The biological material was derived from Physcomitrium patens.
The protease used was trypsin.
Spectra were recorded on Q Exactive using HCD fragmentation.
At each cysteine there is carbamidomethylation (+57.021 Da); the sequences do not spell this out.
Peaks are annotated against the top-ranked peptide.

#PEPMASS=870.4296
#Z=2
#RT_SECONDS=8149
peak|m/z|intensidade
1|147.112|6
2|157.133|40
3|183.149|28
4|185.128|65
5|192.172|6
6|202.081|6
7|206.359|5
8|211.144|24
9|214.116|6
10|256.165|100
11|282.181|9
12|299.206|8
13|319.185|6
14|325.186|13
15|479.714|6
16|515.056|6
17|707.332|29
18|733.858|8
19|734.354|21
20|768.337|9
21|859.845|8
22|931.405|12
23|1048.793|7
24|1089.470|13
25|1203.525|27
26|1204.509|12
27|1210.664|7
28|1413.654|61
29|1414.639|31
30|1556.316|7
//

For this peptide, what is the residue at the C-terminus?
Lysine, symbol K.

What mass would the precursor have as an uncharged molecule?
The expression (m/z − 1.00728) × 2 evaluates to 1738.845 Da.

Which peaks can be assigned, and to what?
m/z 147.11: y1
m/z 768.34: y6
m/z 931.41: y7
m/z 1089.47: y9
m/z 1203.53: y10
m/z 1413.65: y12
m/z 707.33: y12²⁺
m/z 185.13: b2
m/z 256.17: b3
m/z 157.13: a2
m/z 183.15: int PL-CO
m/z 202.08: int NS
m/z 211.14: int PL
m/z 282.18: int APL
m/z 325.19: int PLN

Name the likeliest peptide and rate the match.
- AIAAPLNSAYTEDEFK [very high]

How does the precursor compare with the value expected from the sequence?
We calculate m/z 870.4280, so the error is +1.9 ppm.

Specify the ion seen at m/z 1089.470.
m/z 1089.470 corresponds to y9, i.e. the last 9 residues (SAYTEDEFK), charge 1+.

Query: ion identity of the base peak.
At m/z 256.165 the ion is b3, which denotes the first 3 residues (AIA), charge 1+.